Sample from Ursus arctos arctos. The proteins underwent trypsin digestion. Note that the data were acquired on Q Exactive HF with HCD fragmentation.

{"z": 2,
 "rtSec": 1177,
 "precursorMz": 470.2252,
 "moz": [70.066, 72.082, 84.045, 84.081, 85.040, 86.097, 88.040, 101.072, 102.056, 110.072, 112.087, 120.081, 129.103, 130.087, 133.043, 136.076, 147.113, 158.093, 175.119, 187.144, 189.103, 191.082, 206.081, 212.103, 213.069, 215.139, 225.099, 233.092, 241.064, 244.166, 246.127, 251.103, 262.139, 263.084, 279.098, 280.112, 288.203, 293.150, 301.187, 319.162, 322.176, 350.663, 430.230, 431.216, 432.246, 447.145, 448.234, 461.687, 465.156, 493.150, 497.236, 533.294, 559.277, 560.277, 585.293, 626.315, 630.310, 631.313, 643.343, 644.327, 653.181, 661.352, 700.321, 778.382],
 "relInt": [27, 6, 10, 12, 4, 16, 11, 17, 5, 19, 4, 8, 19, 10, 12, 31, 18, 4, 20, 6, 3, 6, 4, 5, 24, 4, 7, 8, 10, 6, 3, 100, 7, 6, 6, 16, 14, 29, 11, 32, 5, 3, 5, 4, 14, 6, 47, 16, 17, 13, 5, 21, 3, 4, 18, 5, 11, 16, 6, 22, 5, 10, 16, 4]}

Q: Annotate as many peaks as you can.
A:
147.113	y1+ +K
262.139	y2+ +D
319.162	y3+ +G
432.246	y4+ +I
533.294	y5+ +T
661.352	y6+ +Q
279.098	b2+ +DY
129.103	y1-H2O+
130.087	y1-NH3+
643.343	y6-H2O+
644.327	y6-NH3+
322.176	y6-H2O++
88.040	a1+
251.103	a2+
84.045	Q-NH3 immonium
84.081	K-NH3 immonium
86.097	L/I immonium
101.072	Q immonium
136.076	Y immonium

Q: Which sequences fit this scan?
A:
* DYQTIGDK	almost certain, 99%

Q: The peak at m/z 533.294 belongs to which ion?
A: It is y5+ at m/z 533.294: the last 5 residues (TIGDK), charge 1+.